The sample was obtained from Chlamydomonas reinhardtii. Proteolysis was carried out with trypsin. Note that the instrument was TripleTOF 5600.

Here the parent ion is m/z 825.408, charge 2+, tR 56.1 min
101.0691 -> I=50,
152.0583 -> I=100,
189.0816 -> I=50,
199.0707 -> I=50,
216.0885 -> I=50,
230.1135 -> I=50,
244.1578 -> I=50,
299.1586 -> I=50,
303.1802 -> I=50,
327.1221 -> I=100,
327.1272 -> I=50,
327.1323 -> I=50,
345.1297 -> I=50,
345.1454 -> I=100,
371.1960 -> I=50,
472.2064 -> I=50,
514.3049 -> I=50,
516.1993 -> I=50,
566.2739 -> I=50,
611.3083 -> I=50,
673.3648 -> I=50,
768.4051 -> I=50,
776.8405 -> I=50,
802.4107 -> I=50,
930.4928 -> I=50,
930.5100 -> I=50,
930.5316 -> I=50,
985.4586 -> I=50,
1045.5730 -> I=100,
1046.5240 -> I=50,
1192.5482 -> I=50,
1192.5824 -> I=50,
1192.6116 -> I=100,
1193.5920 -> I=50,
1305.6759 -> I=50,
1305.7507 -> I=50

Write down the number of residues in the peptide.
13 residues in total.

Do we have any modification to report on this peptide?
No, nothing to report.

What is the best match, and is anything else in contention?
DTQLFDKEEQLQR
Confidence: high, 99%
Lower-ranked matches: -

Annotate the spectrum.
| m/z | ion |
|---|---|
| 199.0707 | b2-H2O |
| 303.1802 | y2 |
| 327.1323 | b3-H2O |
| 345.1454 | b3 |
| 371.1960 | internal EQL |
| 673.3648 | y5 |
| 802.4107 | y6 |
| 930.4928 | y7 |
| 1192.5824 | y9 |
| 1193.5920 | y9 13C |
| 1305.6759 | y10 |

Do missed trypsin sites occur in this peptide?
1 left uncut: after K7.

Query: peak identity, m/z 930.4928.
What appears at m/z 930.4928 is y7, namely the last 7 residues (KEEQLQR), charge 1+.

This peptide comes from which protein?
Sigma 54 modulation/S30EA ribosomal protein C-terminal domain-containing protein (CHLRE_05g237450v5, A0A2K3DSW0), residues 202 to 214.